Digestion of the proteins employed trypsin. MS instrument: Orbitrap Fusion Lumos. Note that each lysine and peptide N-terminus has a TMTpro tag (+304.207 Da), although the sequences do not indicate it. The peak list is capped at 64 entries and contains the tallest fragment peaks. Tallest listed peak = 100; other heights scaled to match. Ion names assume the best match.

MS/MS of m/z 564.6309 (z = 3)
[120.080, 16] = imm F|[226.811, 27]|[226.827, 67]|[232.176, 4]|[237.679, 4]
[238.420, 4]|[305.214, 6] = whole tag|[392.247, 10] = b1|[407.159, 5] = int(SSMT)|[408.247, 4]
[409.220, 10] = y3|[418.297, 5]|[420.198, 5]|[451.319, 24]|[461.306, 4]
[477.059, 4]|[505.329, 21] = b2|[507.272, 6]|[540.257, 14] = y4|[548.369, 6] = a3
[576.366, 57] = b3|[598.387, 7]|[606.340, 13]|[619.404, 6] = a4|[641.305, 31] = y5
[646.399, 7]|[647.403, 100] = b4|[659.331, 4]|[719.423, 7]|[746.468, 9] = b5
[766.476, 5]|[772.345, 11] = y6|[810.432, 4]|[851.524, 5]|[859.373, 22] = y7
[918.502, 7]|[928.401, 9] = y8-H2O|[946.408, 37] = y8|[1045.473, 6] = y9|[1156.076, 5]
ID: SLAAVSSMTMFSR, confident
Formula: C66[13C]7H123N17[15N]2O22S2 | Theoretical neutral mass: 1690.8707 Da | Error: +0.1 ppm | Share of listed intensity explained: 63% | Observed mass: 1690.871 Da